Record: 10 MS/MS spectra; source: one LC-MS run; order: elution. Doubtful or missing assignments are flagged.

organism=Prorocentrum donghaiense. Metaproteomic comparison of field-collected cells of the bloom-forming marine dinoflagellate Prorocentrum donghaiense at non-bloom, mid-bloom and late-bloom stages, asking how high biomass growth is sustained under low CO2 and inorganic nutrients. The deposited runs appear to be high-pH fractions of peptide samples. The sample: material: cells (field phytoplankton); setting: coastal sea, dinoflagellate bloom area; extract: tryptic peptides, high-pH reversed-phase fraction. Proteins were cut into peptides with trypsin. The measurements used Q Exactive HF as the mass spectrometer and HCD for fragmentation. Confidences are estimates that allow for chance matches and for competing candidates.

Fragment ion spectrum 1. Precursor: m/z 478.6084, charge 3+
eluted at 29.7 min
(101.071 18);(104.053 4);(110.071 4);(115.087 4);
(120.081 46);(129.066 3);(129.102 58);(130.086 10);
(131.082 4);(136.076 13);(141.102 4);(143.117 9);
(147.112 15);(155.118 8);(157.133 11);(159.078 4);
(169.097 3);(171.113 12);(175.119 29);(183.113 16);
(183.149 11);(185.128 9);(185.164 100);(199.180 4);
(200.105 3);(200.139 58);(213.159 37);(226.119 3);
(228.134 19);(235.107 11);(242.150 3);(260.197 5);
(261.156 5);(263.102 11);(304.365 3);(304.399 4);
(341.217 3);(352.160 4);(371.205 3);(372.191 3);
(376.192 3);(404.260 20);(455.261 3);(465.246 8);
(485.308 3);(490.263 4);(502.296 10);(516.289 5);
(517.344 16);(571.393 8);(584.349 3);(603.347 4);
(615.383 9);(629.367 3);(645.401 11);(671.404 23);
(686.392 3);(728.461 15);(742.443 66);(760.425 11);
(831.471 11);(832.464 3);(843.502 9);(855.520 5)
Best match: KVDFLADQLSK[Methyl]R - 0.90
Peaks accounted for:
  101.071 imm(Q)
  120.081 imm(F)
  175.119 y1
  404.260 y3
  490.263 b4
  517.344 y4
  603.347 b5
  645.401 y5
  760.425 y6
  831.471 y7

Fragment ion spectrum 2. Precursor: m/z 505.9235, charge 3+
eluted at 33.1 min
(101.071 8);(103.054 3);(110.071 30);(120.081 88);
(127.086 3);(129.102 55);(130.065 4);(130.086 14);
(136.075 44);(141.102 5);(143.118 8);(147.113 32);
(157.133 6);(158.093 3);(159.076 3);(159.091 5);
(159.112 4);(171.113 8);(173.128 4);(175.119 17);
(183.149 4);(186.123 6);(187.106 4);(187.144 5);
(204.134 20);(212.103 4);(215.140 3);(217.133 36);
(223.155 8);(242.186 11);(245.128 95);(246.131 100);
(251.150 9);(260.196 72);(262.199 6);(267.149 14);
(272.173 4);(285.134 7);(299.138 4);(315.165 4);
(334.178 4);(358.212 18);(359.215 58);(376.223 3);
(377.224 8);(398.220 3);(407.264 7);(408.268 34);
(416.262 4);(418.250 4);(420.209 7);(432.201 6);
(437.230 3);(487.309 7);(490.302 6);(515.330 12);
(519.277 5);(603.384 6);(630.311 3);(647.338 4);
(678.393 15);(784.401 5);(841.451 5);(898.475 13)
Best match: FFHLWHQVSEGK isolated at M+1 - 0.98
Peaks accounted for:
  101.071 imm(Q)
  110.071 imm(H)
  120.081 imm(F)
  129.102 y1-18
  130.086 y1-17
  147.113 y1
  159.091 imm(W)
  186.123 y2-18
  187.106 y2-17
  204.134 y2
  267.149 a2
  315.165 y3-18
  398.220 int FHL
  420.209 y4
  432.201 b3
  437.230 int HLW
  519.277 y5
  630.311 y6-17
  647.338 y6
  784.401 y7

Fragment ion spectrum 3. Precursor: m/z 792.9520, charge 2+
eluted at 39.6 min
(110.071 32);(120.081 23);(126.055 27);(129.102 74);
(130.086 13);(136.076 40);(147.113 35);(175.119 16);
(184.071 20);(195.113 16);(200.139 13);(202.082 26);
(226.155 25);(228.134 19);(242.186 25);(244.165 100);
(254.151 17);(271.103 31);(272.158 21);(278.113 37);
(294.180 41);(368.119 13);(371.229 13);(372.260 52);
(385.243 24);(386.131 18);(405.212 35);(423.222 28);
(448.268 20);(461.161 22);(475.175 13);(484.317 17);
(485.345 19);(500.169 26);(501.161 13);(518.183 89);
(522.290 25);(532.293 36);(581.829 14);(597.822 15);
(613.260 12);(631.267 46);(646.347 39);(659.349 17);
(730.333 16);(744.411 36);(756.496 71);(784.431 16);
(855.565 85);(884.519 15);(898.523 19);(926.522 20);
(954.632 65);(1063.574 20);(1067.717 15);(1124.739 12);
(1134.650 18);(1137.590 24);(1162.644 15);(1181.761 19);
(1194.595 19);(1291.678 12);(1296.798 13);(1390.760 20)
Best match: [Carbamyl]-GTSDGGLVVGTIIKPK - 0.80
Peaks accounted for:
  129.102 y1-18
  130.086 y1-17
  147.113 y1
  184.071 b2-18
  202.082 b2
  226.155 y2-18
  228.134 int GGL
  242.186 int IK
  244.165 y2
  254.151 int GTI-18
  271.103 b3-18
  272.158 int GTI
  371.229 int VGTI
  372.260 y3
  385.243 int GTII
  386.131 b4-18
  461.161 b5
  485.345 y4
  500.169 b6-18
  518.183 b6
  613.260 b7-18
  631.267 b7
  730.333 b8
  756.496 y7
  784.431 prec-17^2
  855.565 y8
  954.632 y9
  1067.717 y10
  1124.739 y11
  1181.761 y12
  1296.798 y13

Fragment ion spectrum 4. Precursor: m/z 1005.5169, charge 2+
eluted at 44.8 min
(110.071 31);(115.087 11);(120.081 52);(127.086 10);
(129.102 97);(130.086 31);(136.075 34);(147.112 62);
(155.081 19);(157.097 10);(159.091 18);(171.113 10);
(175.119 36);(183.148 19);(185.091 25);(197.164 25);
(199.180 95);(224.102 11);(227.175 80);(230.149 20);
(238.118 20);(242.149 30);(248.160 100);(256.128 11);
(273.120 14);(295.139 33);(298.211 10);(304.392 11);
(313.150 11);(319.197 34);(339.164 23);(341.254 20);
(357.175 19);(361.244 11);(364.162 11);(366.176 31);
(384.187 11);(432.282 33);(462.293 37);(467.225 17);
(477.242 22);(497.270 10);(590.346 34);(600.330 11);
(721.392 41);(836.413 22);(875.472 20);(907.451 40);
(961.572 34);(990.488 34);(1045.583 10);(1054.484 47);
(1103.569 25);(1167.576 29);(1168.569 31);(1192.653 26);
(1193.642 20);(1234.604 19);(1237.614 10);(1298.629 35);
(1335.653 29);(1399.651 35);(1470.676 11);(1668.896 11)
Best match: ILAGPSATMLM[Oxidation]ADMGATITK isolated at M+1 - 0.99
Peaks accounted for:
  127.086 int GP-28
  129.102 y1-18
  130.086 y1-17
  147.112 y1
  155.081 int GP
  157.097 int PS-28
  185.091 int PS
  199.180 a2
  227.175 b2
  230.149 y2-18
  238.118 int PSA-18
  242.149 int LAG
  248.160 y2
  256.128 int PSA
  298.211 b3
  313.150 int AGPS
  357.175 int PSAT
  361.244 y3
  462.293 y4
  590.346 y6
  721.392 y7
  836.413 y8
  907.451 y9
  990.488 y10-64
  1054.484 y10
  1103.569 y11-64
  1167.576 y11
  1234.604 y12-64
  1298.629 y12
  1335.653 y13-64
  1399.651 y13
  1470.676 y14

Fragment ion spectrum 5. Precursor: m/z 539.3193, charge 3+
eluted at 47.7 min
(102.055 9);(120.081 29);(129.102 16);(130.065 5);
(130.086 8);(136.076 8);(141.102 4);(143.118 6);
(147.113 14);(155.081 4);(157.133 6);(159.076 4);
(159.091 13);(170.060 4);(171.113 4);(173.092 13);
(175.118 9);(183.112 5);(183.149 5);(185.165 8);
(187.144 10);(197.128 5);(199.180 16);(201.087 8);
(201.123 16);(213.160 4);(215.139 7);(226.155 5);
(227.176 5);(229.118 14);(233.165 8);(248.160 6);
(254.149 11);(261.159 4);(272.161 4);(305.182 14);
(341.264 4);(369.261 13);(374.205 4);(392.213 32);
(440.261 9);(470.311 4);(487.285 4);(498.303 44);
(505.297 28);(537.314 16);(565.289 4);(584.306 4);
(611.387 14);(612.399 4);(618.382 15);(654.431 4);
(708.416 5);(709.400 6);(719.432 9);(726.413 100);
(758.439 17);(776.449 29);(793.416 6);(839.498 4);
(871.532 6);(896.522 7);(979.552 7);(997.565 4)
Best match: RVIELDLGTLLSGTK isolated at M+1 - 0.99
Peaks accounted for:
  102.055 imm(E)
  120.081 b2-17^2
  129.102 y1-18
  130.086 y1-17
  143.118 int LG-28
  147.113 y1
  159.076 int GT
  171.113 int LG
  183.112 int LS-18
  185.165 int VI-28
  187.144 int TL-28
  197.128 int TL-18
  199.180 int LL-28
  201.123 int LS
  213.160 int VI
  215.139 int TL
  227.176 int LL
  229.118 int LD
  248.160 y2
  254.149 int LGT-18
  272.161 int LGT
  305.182 y3
  341.264 a3
  369.261 b3
  374.205 y4-18
  392.213 y4
  470.311 a4
  487.285 y5-18
  498.303 b4
  505.297 y5
  611.387 b5
  618.382 y6
  719.432 y7
  726.413 b6
  758.439 y8-18
  776.449 y8
  839.498 b7
  896.522 b8
  979.552 b9-18
  997.565 b9

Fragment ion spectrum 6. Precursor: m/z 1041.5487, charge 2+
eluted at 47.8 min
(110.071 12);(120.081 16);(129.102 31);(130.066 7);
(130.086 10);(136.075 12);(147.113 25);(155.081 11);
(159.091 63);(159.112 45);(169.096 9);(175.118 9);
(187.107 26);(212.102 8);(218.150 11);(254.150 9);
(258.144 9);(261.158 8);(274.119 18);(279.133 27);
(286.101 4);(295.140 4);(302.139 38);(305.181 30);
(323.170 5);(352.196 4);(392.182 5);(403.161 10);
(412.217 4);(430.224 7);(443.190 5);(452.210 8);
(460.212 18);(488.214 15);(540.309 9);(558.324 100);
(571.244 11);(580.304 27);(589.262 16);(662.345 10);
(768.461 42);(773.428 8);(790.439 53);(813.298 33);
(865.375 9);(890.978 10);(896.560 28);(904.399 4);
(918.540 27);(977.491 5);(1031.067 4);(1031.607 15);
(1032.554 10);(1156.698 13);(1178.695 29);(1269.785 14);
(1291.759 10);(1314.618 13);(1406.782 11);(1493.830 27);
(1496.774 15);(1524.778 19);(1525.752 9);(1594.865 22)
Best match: SVDWTSDIFIKPLPGVSAK with a sodium ion in place of a proton (+21.982 Da); the site is not settled - 0.90
Peaks accounted for:
  120.081 imm(F)
  129.102 y1-18
  130.086 y1-17
  147.113 y1
  155.081 int PG
  159.091 imm(W)
  159.112 a2
  169.096 b2-18
  187.107 b2
  218.150 y2
  254.150 int PGV
  258.144 int VSA
  261.158 int IF
  302.139 b3
  305.181 y3
  403.161 int DWT
  412.217 int PGVSA
  488.214 b4
  540.309 y6-18
  558.324 y6
  571.244 b5-18
  589.262 b5
  768.461 y8
  813.298 b7
  890.978 y16^2
  896.560 y9
  1032.554 prec-18^2
  1156.698 y11
  1269.785 y12
  1314.618 b11
  1406.782 y13
  1493.830 y14
  1496.774 a13
  1524.778 b13
  1594.865 y15

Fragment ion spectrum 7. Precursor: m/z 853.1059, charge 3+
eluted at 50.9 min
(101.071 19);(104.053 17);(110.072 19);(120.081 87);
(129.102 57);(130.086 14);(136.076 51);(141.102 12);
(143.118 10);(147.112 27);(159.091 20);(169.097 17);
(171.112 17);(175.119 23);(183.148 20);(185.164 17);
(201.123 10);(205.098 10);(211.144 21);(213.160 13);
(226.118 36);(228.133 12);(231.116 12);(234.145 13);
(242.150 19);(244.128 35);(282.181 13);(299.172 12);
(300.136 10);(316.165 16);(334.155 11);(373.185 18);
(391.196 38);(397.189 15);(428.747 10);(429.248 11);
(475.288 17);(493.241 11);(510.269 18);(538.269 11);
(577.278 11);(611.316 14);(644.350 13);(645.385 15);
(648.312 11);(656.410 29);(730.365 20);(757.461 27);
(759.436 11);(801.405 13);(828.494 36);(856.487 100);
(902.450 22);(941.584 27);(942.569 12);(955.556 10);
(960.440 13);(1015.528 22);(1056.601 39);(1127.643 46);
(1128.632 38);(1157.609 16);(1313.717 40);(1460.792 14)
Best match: LPAFFEN[Deamidated]LGHSNVILTAGGGAFGHK isolated at M+2 - 0.40 or LPAFFENLGHSN[Deamidated]VILTAGGGAFGHK isolated at M+2 - 0.40
Peaks accounted for (top candidate):
  110.072 imm(H)
  120.081 imm(F)
  129.102 y1-18
  130.086 y1-17
  147.112 y1
  183.148 a2
  211.144 b2
  282.181 b3
  316.165 int PAF
  429.248 b4
  730.365 y8
  801.405 y9
  902.450 y10
  1015.528 y11
  1128.632 y12

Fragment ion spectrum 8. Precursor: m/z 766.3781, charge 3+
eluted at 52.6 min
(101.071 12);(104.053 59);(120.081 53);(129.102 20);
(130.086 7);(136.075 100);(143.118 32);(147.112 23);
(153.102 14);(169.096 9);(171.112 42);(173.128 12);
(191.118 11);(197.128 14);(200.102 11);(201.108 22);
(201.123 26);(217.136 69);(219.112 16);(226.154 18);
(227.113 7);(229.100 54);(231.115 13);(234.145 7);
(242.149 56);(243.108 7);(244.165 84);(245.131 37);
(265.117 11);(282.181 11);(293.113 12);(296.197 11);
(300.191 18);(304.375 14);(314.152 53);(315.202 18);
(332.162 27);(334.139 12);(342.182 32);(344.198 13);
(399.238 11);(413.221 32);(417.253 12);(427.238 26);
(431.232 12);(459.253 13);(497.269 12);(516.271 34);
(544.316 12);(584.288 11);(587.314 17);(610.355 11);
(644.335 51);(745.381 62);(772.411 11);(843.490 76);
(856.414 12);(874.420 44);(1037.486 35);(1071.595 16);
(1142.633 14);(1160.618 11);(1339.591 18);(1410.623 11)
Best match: MLSIVPMLAGGGMYETGAGGSAPK isolated at M+2 - 0.98
Peaks accounted for:
  104.053 imm(M)
  129.102 y1-18
  130.086 y1-17
  136.075 imm(Y)
  147.112 y1
  169.096 int AP
  173.128 int LS-28
  197.128 int VP
  201.123 int LS
  217.136 a2
  226.154 y2-18
  229.100 int PM
  242.149 int LAG
  243.108 int AGGG
  244.165 y2
  245.131 b2
  265.117 int YE-28
  282.181 int SIV-18
  293.113 int YE
  300.191 int SIV
  314.152 b3-18
  315.202 y3
  332.162 b3
  342.182 int PML
  413.221 int PMLA
  427.238 b4-18
  459.253 y5
  516.271 y6
  544.316 b5
  587.314 y7
  644.335 y8
  745.381 y9
  772.411 b7
  856.414 y10-18
  874.420 y10
  1037.486 y11
  1339.591 y15
  1410.623 y16

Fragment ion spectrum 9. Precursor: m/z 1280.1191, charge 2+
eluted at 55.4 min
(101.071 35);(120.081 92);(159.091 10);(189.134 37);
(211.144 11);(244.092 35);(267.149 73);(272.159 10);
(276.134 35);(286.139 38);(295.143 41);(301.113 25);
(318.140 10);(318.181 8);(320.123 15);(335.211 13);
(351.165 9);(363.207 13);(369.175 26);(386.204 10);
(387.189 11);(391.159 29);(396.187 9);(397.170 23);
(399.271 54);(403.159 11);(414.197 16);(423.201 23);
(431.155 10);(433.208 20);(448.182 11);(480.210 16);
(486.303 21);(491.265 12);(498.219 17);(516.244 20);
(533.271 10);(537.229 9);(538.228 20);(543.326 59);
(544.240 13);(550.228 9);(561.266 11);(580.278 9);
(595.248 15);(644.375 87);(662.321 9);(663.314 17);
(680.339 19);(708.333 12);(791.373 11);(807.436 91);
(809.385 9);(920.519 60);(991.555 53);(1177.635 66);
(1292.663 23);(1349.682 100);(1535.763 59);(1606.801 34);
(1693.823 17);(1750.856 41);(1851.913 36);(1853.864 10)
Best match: FFQDGLTGSAWGDWALYTGSPLR[Methyl] - 0.90
Peaks accounted for:
  101.071 imm(Q)
  120.081 imm(F)
  159.091 imm(W)
  189.134 y1
  211.144 int PL
  244.092 int QD
  267.149 a2
  272.159 int GLT
  276.134 int FQ
  286.139 int DGL
  295.143 b2
  301.113 int QDG
  387.189 int DGLT
  391.159 int FQD
  399.271 y3
  414.197 int QDGL
  423.201 b3
  448.182 int FQDG
  486.303 y4
  538.228 b4
  543.326 y5
  595.248 b5
  644.375 y6
  680.339 a6
  708.333 b6
  791.373 b7-18
  807.436 y7
  809.385 b7
  920.519 y8
  991.555 y9
  1177.635 y10
  1292.663 y11
  1349.682 y12
  1535.763 y13
  1606.801 y14
  1693.823 y15
  1750.856 y16
  1851.913 y17

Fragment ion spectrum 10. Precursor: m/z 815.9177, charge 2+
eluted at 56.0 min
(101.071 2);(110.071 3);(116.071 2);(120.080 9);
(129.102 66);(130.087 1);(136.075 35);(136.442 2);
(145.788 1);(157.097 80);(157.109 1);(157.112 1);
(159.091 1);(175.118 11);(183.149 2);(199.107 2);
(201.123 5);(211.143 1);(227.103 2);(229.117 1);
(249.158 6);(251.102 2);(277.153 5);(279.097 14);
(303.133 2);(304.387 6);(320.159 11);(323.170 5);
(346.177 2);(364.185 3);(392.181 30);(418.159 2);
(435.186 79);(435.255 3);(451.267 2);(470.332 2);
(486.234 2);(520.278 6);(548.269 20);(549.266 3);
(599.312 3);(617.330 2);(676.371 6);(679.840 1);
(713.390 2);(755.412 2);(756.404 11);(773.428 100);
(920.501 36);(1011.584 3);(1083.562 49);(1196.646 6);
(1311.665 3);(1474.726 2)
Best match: [Carbamyl]-IYDIYFPPQYLR - 0.90
Peaks accounted for:
  101.071 imm(Q)
  120.080 imm(F)
  129.102 a1
  136.075 imm(Y)
  157.097 b1
  157.109 y1-18
  175.118 y1
  201.123 int DI-28
  229.117 int DI
  249.158 int IY-28
  251.102 int YD-28
  277.153 int IY
  279.097 int YD
  320.159 b2
  323.170 int PPQ
  392.181 int YDI
  435.186 b3
  451.267 y3
  486.234 int PPQY
  520.278 a4
  548.269 b4
  599.312 int PPQYL
  676.371 y5
  756.404 y6-17
  773.428 y6
  920.501 y7
  1083.562 y8
  1196.646 y9
  1311.665 y10
  1474.726 y11